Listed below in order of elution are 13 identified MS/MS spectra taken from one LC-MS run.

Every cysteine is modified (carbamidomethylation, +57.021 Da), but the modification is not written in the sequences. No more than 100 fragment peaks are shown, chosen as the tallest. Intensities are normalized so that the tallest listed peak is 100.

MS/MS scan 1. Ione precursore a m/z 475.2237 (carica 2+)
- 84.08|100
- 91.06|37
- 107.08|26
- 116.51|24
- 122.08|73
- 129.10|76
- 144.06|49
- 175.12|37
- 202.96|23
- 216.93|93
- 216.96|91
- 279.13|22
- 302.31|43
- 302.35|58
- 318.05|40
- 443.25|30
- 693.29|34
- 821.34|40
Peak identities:
  175.12 y1
  693.29 y5
  821.34 y6
  84.08 Imm-K-NH3
Interpretation: KQEEMER (confidence 90%)
Precursor error: -0.7 ppm | Bonds covered: 3 of 6 | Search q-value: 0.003

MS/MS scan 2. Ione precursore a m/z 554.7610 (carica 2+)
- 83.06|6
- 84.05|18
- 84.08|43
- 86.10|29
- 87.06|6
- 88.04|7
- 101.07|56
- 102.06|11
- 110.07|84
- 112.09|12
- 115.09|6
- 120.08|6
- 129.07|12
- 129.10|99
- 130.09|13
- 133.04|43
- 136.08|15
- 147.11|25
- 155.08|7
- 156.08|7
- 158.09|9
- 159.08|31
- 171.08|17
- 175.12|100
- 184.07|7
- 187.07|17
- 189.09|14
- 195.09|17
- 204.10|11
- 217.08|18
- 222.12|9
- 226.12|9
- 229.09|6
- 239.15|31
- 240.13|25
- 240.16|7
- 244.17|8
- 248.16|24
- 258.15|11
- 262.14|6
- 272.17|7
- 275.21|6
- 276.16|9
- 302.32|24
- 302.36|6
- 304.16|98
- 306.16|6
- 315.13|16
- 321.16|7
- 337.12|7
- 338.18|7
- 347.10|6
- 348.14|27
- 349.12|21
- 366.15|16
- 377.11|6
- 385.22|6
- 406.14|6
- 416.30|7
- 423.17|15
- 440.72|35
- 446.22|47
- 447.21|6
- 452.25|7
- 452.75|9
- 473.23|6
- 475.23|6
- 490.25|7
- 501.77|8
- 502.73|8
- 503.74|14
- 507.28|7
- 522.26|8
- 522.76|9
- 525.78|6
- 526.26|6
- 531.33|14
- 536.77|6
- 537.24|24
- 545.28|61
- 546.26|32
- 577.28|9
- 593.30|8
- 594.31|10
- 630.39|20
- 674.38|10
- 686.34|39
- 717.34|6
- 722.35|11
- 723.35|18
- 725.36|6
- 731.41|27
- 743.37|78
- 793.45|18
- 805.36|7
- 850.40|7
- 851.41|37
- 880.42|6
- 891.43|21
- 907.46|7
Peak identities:
  175.12 y1
  304.16 y2
  686.34 y6
  743.37 y7
  880.42 y8
  440.72 y8²⁺
  229.09 b2
  366.15 b3
  423.17 b4
  805.36 b8
  158.09 y1-NH3
  725.36 y7-H2O
  348.14 b3-H2O
  349.12 b3-NH3
  406.14 b4-NH3
  87.06 a1
  84.05 Imm-E-H2O
  86.10 Imm-L/I
  88.04 Imm-D
  102.06 Imm-E
  110.07 Imm-H
  112.09 Imm-R-NH3
Interpretation: NNHGPGLDER (confidence 99%)
Precursor error: +1.5 ppm | Bonds covered: 5 of 9 | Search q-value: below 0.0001

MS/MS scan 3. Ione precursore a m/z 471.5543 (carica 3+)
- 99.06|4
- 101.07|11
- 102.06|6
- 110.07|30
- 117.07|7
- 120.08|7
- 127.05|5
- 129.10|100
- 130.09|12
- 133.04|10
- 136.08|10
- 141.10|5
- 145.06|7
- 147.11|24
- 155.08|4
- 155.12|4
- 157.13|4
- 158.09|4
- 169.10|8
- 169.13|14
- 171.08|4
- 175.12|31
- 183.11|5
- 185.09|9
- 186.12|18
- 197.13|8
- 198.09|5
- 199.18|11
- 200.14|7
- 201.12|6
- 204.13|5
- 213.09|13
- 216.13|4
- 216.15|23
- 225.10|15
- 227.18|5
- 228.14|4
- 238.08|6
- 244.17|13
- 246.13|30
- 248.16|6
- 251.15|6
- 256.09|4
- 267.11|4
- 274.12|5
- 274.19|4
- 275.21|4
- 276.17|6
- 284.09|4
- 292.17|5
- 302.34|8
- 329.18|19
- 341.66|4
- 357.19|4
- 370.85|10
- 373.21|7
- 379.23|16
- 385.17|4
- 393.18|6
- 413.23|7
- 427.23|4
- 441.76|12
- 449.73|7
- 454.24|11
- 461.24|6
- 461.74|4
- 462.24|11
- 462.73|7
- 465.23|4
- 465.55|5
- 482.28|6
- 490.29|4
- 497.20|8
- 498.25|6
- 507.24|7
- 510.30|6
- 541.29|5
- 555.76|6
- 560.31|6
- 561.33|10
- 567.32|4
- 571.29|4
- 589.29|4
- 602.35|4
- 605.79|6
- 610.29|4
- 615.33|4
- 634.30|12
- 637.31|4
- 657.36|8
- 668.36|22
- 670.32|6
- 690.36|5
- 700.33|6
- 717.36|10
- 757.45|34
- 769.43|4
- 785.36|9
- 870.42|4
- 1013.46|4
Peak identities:
  175.12 y1
  276.17 y2
  413.23 y3
  541.29 y4
  670.32 y5
  785.36 y6
  393.18 y6²⁺
  449.73 y7²⁺
  1013.46 y8
  507.24 y8²⁺
  555.76 y9²⁺
  370.85 y9³⁺
  158.09 y1-NH3
  198.09 b2-H2O
  497.20 b5-H2O
  610.29 b6-H2O
  101.07 a1
  465.55 p-H2O³⁺
  102.06 Imm-E
  110.07 Imm-H
Interpretation: QSSPDIDEQHTR (confidence 90%)
Precursor error: +5.9 ppm | Bonds covered: 9 of 11 | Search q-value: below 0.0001

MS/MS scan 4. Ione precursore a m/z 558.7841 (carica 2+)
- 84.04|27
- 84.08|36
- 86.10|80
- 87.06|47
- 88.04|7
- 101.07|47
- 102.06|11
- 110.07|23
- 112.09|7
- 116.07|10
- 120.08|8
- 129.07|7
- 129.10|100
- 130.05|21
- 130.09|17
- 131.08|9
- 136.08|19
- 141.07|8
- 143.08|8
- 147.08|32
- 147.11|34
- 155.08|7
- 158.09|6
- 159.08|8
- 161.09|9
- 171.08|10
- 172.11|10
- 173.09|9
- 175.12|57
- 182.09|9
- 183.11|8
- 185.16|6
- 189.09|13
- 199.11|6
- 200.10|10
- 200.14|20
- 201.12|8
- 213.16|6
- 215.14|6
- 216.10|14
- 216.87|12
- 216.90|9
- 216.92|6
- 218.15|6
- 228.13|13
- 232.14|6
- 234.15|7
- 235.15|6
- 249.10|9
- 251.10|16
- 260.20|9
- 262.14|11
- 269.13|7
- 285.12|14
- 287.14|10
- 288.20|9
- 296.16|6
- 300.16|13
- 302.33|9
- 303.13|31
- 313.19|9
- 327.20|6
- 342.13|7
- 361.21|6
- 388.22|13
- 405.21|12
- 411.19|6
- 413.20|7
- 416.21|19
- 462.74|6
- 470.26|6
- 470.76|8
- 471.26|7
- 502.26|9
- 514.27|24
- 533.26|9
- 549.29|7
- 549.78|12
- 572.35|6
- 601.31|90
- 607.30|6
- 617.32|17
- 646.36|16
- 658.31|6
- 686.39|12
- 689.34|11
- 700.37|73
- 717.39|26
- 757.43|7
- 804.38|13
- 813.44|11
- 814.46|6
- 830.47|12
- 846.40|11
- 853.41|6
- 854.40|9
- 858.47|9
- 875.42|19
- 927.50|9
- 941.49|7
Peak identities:
  175.12 y1
  288.20 y2
  572.35 y5
  686.39 y6
  757.43 y7
  858.47 y8
  158.09 y1-NH3
  342.13 b3-H2O
  102.06 a1
  549.78 p-H2O²⁺
  84.04 Imm-E-H2O
  86.10 Imm-L/I
  87.06 Imm-N
  112.09 Imm-R-NH3
Interpretation: EETANNAVLR (confidence 90%)
Precursor error: -3.1 ppm | Bonds covered: 6 of 9 | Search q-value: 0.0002
Further peaks fit a co-eluting peptide: STNLVSPNQR, charge 2, m/z 558.29; its peaks: b2 189.09, b3 303.13, b4 416.21, y4 514.27, y5 601.31, y6 700.37, y8 927.50

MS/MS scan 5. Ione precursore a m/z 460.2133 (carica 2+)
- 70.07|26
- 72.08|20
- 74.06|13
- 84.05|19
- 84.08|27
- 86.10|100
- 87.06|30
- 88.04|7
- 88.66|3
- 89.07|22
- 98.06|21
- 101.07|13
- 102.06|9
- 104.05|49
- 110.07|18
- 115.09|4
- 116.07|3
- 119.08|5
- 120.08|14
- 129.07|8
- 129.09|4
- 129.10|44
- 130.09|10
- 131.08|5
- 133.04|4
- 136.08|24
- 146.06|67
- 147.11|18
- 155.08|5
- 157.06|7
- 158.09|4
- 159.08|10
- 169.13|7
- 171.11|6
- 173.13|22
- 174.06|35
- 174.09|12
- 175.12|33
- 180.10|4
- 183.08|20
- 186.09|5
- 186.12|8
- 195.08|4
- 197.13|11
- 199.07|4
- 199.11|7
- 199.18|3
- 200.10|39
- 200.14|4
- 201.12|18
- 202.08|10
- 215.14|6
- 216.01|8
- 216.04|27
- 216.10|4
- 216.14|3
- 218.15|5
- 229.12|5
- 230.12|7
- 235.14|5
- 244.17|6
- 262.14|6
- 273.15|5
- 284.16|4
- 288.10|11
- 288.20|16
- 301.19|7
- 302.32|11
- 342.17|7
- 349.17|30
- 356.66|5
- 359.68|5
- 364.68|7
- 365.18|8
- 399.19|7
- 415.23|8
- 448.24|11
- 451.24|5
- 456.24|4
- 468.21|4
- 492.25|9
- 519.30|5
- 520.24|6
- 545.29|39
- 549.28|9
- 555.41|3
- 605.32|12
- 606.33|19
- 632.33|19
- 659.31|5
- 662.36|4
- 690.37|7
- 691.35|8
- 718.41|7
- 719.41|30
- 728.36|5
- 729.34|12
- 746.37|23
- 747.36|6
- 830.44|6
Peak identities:
  147.11 y1
  262.14 y2
  349.17 y3
  448.24 y4
  545.29 y5
  273.15 y5²⁺
  632.33 y6
  746.37 y7
  174.06 b1
  288.10 b2
  129.10 y1-H2O
  130.09 y1-NH3
  728.36 y7-H2O
  729.34 y7-NH3
  364.68 y7-H2O²⁺
  365.18 y7-NH3²⁺
  146.06 a1
  399.19 internal PVSD
  70.07 Imm-P
  72.08 Imm-V
  84.08 Imm-K-NH3
  87.06 Imm-N
  88.04 Imm-D
  104.05 Imm-M
Interpretation: (ac)-MNSPVSDK (confidence 99%)
Precursor error: +0.4 ppm | Bonds covered: 7 of 7 | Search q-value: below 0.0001

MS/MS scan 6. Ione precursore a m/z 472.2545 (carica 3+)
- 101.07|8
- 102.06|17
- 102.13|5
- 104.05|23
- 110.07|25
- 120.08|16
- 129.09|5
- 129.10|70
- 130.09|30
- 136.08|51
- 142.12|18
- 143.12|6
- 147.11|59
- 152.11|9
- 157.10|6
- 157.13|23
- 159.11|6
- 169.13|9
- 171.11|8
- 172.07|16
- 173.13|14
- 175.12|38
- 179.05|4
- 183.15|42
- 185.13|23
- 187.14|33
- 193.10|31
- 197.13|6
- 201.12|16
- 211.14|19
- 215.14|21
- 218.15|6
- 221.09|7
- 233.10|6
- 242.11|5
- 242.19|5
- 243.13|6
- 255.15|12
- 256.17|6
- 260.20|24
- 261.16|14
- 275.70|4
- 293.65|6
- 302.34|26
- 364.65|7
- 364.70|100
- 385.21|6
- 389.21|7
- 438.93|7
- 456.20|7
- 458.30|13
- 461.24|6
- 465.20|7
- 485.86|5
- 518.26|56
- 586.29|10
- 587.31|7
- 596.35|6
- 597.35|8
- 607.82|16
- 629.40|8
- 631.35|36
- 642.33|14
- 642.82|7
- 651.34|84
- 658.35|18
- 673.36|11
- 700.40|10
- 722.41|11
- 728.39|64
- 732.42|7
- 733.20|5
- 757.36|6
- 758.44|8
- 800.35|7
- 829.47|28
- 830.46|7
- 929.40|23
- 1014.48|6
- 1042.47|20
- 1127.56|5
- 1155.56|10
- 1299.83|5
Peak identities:
  147.11 y1
  260.20 y2
  187.14 y3²⁺
  732.42 y6
  829.47 y7
  607.82 y10²⁺
  651.34 y11²⁺
  201.12 b2
  586.29 b5
  293.65 b5²⁺
  1155.56 b10
  129.10 y1-H2O
  130.09 y1-NH3
  242.19 y2-H2O
  642.33 y11-H2O²⁺
  642.82 y11-NH3²⁺
  173.13 a2
  102.06 Imm-E
Interpretation: ISNRDPTEEILK (confidence 99%)
Precursor error: -3.3 ppm | Bonds covered: 7 of 11 | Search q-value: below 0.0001

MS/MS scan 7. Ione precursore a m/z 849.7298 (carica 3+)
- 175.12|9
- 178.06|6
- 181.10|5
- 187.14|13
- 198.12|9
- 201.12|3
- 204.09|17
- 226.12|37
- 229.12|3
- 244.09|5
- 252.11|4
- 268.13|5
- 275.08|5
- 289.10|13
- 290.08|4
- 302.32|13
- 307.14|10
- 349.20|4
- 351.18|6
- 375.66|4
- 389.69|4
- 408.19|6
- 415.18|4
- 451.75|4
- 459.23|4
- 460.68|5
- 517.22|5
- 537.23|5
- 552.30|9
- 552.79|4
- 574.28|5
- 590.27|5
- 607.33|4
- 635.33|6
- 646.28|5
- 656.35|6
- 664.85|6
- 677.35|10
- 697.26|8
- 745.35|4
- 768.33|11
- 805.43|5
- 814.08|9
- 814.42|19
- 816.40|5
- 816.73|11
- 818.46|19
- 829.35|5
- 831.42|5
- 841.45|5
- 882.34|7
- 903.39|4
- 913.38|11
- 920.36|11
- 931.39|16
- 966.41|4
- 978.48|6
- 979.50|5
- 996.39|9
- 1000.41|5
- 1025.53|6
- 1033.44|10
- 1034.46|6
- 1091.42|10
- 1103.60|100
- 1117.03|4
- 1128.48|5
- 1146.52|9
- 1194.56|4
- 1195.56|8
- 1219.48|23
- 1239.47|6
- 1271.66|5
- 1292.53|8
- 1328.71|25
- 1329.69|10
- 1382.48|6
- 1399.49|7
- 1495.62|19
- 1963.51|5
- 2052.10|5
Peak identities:
  349.20 y3
  818.46 y8
  1103.60 y11
  552.30 y11²⁺
  1328.71 y13
  664.85 y13²⁺
  252.11 b3
  351.18 b4
  768.33 b8
  931.39 b9
  1091.42 b10
  1219.48 b11
  607.33 y12-H2O²⁺
  656.35 y13-NH3²⁺
  375.66 b8-H2O²⁺
  913.38 b9-H2O
  903.39 a9
Interpretation: GGHVTDNSYCQPQPSTPTLSATTK (confidence 90%)
Precursor error: -1.2 ppm | Bonds covered: 9 of 23 | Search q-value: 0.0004

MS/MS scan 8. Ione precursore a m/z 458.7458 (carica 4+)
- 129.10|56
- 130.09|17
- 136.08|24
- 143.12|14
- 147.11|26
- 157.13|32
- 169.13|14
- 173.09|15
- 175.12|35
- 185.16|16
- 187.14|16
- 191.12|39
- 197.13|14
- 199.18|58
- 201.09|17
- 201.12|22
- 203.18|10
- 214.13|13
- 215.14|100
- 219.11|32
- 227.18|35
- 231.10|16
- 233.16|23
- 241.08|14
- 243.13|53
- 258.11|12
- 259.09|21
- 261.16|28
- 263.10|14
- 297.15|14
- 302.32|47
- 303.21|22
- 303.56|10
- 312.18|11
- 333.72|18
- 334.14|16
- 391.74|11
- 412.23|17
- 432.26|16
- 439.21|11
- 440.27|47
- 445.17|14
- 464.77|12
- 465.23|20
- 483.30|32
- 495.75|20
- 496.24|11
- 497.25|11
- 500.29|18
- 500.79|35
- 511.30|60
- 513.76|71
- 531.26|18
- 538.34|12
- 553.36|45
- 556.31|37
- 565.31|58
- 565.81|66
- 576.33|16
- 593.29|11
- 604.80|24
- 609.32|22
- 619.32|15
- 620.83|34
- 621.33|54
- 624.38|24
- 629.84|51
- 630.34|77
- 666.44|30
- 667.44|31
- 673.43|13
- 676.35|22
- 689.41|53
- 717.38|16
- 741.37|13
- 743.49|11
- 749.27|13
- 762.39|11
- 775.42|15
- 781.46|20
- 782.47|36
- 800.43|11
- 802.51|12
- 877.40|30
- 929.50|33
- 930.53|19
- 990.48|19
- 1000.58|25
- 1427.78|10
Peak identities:
  147.11 y1
  261.16 y2
  762.39 y6
  877.40 y7
  439.21 y7²⁺
  990.48 y8
  495.75 y8²⁺
  531.26 y9²⁺
  604.80 y10²⁺
  214.13 b2
  412.23 b4
  511.30 b5
  624.38 b6
  129.10 y1-H2O
  130.09 y1-NH3
  483.30 a5
Interpretation: GRPTVIFALDTERDNK (confidence 90%)
Precursor error: -2.6 ppm | Bonds covered: 10 of 15 | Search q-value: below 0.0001
Further peaks fit a co-eluting peptide: IEEAFDLLHRK, charge 3, m/z 457.59; its peaks: b2 243.13, y2 303.21, y3 440.27, y4 553.36, y5 666.44, y6 781.46

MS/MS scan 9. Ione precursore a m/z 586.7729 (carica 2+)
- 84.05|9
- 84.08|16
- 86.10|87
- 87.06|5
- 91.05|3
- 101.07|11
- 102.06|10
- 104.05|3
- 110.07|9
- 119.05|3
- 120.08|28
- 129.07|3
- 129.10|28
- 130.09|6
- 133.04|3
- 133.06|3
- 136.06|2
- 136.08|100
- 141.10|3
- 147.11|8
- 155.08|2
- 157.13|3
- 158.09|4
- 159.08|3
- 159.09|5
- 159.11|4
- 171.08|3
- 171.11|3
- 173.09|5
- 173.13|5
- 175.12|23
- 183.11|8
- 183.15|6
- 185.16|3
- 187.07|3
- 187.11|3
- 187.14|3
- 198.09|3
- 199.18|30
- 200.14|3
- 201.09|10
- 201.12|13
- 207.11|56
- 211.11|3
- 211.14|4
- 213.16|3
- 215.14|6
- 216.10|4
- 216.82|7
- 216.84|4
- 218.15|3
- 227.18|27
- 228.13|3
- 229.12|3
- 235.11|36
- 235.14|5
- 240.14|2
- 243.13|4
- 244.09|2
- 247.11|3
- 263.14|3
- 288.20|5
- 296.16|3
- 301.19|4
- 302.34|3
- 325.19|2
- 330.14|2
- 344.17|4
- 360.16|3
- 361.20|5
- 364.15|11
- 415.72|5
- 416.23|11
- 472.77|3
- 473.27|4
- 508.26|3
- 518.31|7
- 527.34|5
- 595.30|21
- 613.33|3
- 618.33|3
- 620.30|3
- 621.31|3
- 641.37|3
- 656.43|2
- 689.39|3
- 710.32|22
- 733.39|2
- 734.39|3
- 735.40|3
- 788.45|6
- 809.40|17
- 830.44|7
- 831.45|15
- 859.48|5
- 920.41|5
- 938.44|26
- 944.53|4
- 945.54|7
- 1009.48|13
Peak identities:
  175.12 y1
  361.20 y2
  508.26 y3
  595.30 y4
  710.32 y5
  809.40 y6
  938.44 y7
  1009.48 y8
  235.11 b2
  364.15 b3
  158.09 y1-NH3
  344.17 y2-NH3
  920.41 y7-H2O
  207.11 a2
  173.09 internal AE-CO
  201.09 internal AE
  201.12 internal EV-CO
  211.11 internal EV-H2O
  229.12 internal EV
  84.05 Imm-E-H2O
  102.06 Imm-E
  120.08 Imm-F
  136.08 Imm-Y
  159.09 Imm-W
Interpretation: YAEVDSFWR (confidence 99%)
Precursor error: +1.2 ppm | Bonds covered: 8 of 8 | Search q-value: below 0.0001

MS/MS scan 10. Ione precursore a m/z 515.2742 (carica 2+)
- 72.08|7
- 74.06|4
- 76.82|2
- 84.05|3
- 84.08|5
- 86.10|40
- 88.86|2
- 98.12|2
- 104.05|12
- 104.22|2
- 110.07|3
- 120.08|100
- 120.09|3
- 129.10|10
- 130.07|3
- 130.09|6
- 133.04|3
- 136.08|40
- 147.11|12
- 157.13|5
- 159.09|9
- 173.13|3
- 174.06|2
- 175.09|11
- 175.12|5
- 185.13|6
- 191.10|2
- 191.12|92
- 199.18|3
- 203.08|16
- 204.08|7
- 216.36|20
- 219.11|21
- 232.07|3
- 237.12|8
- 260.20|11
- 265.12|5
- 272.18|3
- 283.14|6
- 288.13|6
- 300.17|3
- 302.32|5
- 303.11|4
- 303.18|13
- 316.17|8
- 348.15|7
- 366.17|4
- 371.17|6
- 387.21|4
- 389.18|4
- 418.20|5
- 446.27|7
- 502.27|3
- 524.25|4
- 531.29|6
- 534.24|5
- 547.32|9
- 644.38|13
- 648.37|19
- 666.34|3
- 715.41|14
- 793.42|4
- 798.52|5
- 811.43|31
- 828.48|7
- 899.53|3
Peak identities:
  147.11 y1
  260.20 y2
  446.27 y3
  547.32 y4
  648.37 y5
  811.43 y6
  219.11 b2
  129.10 y1-H2O
  130.09 y1-NH3
  793.42 y6-H2O
  191.12 a2
  237.12 internal YT-CO
  265.12 internal YT
  272.18 internal WI-CO
  288.13 internal TW
  300.17 internal WI
  348.15 internal YTT-H2O
  366.17 internal YTT
  371.17 internal TTW-H2O
  389.18 internal TTW
  502.27 internal TTWI
  74.06 Imm-T
  84.08 Imm-K-NH3
  86.10 Imm-L/I
  120.08 Imm-F
  136.08 Imm-Y
  159.09 Imm-W
Interpretation: AFYTTWIK (confidence 99%)
Precursor error: +0.7 ppm | Bonds covered: 6 of 7 | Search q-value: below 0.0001
Further peaks fit a co-eluting peptide: MALALLDGAR, charge 2, m/z 515.79; its peaks: y1 175.12, b2 203.08, y3 303.18, b3 316.17, b4 387.21, y4 418.20, y5 531.29, y6 644.38, y7 715.41, y9 899.53

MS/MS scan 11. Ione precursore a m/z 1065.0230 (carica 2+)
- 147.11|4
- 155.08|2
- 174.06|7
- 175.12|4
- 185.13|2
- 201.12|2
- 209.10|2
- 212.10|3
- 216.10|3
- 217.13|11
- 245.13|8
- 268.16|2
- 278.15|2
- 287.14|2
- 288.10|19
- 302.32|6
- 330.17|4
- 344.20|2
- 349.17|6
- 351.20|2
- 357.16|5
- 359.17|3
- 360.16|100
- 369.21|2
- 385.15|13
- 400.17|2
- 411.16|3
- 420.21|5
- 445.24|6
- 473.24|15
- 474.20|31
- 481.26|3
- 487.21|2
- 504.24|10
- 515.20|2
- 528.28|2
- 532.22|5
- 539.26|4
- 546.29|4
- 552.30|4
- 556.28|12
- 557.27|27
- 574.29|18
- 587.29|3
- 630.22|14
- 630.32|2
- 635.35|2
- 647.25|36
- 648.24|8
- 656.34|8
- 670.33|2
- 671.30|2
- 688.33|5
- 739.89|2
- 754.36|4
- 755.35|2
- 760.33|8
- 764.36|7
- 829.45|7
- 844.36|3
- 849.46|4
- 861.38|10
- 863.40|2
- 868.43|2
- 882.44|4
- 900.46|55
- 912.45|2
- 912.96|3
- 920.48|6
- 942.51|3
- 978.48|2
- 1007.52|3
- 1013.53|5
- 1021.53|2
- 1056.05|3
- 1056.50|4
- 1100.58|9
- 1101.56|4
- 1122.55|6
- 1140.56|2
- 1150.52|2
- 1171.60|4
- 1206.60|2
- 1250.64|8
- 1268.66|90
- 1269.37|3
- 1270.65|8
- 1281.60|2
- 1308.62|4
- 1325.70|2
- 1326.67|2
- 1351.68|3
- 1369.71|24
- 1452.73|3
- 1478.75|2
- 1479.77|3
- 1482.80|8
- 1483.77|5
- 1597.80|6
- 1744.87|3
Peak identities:
  147.11 y1
  349.17 y3
  420.21 y4
  557.27 y5
  656.34 y6
  900.46 y8
  1013.53 y9
  1100.58 y10
  1171.60 y11
  1268.66 y12
  1369.71 y13
  1482.80 y14
  1597.80 y15
  1744.87 y16
  978.48 y18²⁺
  174.06 b1
  288.10 b2
  385.15 b3
  532.22 b4
  647.25 b5
  760.33 b6
  861.38 b7
  539.26 y5-H2O
  882.44 y8-H2O
  1250.64 y12-H2O
  912.96 y17-NH3²⁺
  515.20 b4-NH3
  630.22 b5-NH3
  844.36 b7-NH3
  1308.62 b12-H2O
  357.16 a3
  1056.50 p-NH3²⁺
  201.12 internal SI
  209.10 internal HA
  212.10 internal NP
  217.13 internal PF-CO
  245.13 internal PF
  330.17 internal DLT
  359.17 internal NPF
  360.16 internal PFD
  369.21 internal PASI
  411.16 internal HASD
  445.24 internal SIPF
  473.24 internal PFDL
  474.20 internal NPFD
  481.26 internal PFVH
  552.30 internal PFVHA
  574.29 internal PFDLT
Interpretation: (ac)-MNPFDLTPASIPFVHASDK (confidence 99%)
Precursor error: +0.7 ppm | Bonds covered: 16 of 18 | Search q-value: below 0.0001

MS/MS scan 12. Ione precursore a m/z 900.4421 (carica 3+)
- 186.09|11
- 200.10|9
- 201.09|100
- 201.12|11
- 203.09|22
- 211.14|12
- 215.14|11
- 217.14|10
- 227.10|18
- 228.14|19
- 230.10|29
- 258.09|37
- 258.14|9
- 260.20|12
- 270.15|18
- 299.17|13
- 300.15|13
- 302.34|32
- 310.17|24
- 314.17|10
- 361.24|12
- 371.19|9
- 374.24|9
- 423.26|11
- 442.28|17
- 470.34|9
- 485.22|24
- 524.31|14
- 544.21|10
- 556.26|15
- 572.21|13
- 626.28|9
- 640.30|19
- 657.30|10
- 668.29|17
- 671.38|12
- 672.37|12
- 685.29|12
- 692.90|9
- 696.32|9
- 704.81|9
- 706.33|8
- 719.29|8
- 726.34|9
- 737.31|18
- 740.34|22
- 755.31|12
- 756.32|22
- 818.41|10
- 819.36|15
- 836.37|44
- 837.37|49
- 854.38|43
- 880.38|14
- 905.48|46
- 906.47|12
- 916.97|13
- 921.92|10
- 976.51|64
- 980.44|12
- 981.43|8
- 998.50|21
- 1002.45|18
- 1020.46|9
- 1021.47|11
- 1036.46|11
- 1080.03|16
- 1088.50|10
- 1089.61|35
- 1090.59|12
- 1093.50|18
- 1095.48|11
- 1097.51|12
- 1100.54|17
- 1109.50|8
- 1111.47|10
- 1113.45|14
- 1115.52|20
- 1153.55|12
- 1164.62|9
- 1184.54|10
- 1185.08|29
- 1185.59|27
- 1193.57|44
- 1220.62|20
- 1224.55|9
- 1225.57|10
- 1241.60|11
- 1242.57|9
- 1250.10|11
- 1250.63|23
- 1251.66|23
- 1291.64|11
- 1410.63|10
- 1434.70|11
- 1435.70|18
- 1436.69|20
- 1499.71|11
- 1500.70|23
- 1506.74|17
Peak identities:
  310.17 y2
  423.26 y3
  524.31 y4
  671.38 y5
  905.48 y7
  976.51 y8
  1089.61 y9
  1220.62 y10
  1506.74 y13
  1100.54 y19²⁺
  1193.57 y21²⁺
  1250.10 y22²⁺
  201.09 b2
  314.17 b3
  371.19 b4
  704.81 b13²⁺
  740.34 b14²⁺
  1088.50 b20²⁺
  1184.54 y21-H2O²⁺
  1185.08 y21-NH3²⁺
  1241.60 y22-NH3²⁺
  696.32 b13-NH3²⁺
  300.15 internal ELG
Interpretation: AELGEAEQDHLTNAMLASFFTLYK (confidence 99%)
Precursor error: +3.6 ppm | Bonds covered: 14 of 23 | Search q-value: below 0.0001

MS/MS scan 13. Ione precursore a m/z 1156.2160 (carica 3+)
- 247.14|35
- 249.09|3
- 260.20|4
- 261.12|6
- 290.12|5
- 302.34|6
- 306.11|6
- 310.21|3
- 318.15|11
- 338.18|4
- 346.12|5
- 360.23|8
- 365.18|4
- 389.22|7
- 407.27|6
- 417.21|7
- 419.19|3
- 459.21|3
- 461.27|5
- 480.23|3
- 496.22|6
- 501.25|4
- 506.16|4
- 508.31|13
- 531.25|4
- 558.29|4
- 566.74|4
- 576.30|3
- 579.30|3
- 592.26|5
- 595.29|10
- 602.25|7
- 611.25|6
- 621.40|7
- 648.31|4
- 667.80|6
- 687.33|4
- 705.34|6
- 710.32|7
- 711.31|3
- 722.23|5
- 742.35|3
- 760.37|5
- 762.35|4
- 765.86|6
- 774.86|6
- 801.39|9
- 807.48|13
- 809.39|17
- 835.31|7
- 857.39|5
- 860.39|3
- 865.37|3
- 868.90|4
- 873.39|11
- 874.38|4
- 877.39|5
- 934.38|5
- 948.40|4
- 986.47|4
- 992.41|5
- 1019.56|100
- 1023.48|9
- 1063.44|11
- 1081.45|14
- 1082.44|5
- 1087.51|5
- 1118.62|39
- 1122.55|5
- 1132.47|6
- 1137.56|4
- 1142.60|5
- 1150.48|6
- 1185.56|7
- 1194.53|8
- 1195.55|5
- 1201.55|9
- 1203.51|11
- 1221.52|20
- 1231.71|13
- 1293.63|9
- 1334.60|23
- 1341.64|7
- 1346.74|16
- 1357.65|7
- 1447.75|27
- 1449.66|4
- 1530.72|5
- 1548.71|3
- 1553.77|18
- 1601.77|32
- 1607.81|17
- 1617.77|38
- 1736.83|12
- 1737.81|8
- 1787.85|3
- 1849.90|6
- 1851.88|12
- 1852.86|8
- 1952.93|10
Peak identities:
  365.18 y3
  496.22 y4
  595.29 y5
  710.32 y6
  873.39 y7
  986.47 y8
  1087.51 y9
  1201.55 y10
  1357.65 y12
  1617.77 y14
  809.39 y14²⁺
  1787.85 y16
  338.18 b3
  501.25 b4
  648.31 b5
  762.35 b6
  877.39 b7
  992.41 b8
  1063.44 b9
  1150.48 b10
  1221.52 b11
  611.25 b11²⁺
  1334.60 b12
  667.80 b12²⁺
  1548.71 b14
  774.86 b14²⁺
  868.90 b16²⁺
  1849.90 b17
  1137.56 y10-CH4SO
  1553.77 y14-CH4SO
  1132.47 b10-H2O
  566.74 b10-H2O²⁺
  1203.51 b11-H2O
  602.25 b11-H2O²⁺
  1530.72 b14-H2O
  765.86 b14-H2O²⁺
  860.39 b16-NH3²⁺
  290.12 internal TMG
  318.15 internal PYG
  417.21 internal PYGV
  531.25 internal PYGVN
Interpretation: LSHYFNDDASALLTMGLPYGVNTLYDVMM(ox)AK (confidence 90%); else LSHYFNDDASALLTMGLPYGVNTLYDVM(ox)MAK (confidence 5%)
Precursor error: -1.0 ppm | Bonds covered: 23 of 30 | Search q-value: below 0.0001
Further peaks fit a co-eluting peptide: VFITDECTDIVPDWLTFLK, charge 2, m/z 1156.58; its peaks: b2 247.14, y2 260.20, b3 360.23, y3 407.27, b4 461.27, y4 508.31, b5 576.30, y5 621.40, b6 705.34, y6 807.48, b7 865.37, y8 1019.56, b9 1081.45, y9 1118.62, b10 1194.53, y10 1231.71, y11 1346.74, y13 1607.81, y15 1851.88, y16 1952.93

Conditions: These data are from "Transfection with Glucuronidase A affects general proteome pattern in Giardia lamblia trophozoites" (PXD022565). Sample organism: Giardia duodenalis assemblage B. The study tests how stable transfection with a plasmid expressing a foreign gene (E. coli glucuronidase A, GusA, with a puromycin resistance marker) changes the whole proteome of Giardia lamblia WBC6 trophozoites. Untransfected and GusA-transfected trophozoites were compared by label-free shotgun proteomics with three biological replicates each and three repeat injections. The proteins were cleaved with trypsin. The instrument was Q Exactive HF, and the fragmentation method was HCD.